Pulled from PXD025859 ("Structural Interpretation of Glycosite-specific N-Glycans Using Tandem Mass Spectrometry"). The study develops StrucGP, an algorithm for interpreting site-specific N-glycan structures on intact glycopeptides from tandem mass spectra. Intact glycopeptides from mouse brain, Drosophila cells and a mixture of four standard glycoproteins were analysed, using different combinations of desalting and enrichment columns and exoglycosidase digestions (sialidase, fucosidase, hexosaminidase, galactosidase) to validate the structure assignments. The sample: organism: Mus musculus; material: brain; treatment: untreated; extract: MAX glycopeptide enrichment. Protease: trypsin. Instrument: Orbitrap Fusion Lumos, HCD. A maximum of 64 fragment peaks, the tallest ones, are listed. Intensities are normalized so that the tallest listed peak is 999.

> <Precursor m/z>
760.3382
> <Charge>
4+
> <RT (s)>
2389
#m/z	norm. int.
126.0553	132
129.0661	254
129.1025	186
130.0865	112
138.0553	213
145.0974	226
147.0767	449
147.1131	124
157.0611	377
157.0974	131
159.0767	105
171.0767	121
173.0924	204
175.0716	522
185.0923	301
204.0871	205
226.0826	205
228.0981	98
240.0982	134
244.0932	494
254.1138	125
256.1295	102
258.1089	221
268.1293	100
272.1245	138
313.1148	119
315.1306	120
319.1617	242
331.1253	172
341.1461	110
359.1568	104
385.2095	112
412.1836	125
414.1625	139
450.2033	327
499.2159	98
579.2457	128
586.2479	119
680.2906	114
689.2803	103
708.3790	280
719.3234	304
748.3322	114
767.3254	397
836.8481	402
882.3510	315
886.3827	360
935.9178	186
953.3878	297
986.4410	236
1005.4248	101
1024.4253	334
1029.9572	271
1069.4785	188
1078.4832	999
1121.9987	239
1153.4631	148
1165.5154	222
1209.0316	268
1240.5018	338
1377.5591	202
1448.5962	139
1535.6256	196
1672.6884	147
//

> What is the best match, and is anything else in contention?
{"SSSSTTASSSPSTVVHSAHSEAADSTEMGDK": "confident"}

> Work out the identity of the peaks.
147.1131: y1
319.1617: y3
450.2033: y4
579.2457: y5
680.2906: y6
767.3254: y7
882.3510: y8
953.3878: y9
1024.4253: y10
1153.4631: y11
1240.5018: y12
1377.5591: y13
689.2803: y13^2
1448.5962: y14
1535.6256: y15
1672.6884: y16
836.8481: y16^2
886.3827: y17^2
935.9178: y18^2
986.4410: y19^2
1029.9572: y20^2
1078.4832: y21^2
719.3234: y21^3
1121.9987: y22^2
748.3322: y22^3
1165.5154: y23^2
1209.0316: y24^2
175.0716: b2
129.1025: y1-H2O
130.0865: y1-NH3
1069.4785: y21-H2O^2
157.0611: b2-H2O
244.0932: b3-H2O
331.1253: b4-H2O
147.0767: a2
145.0974: int(TA-CO)
157.0974: int(SP-CO)
159.0767: int(AS)
173.0924: int(TA)
185.0923: int(SP)
254.1138: int(SSP-H2O)
258.1089: int(AAD)
272.1245: int(SSP)
359.1568: int(SSSP)
385.2095: int(PSTV)

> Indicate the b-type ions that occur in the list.
b2.

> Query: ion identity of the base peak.
mz=1078.4832; ion=y21^2; description=the last 21 residues (PSTVVHSAHSEAADSTEMGDK), charge 2+

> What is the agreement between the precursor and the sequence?
Taking 760.3336 as the calculated m/z, the error equals +6.0 ppm.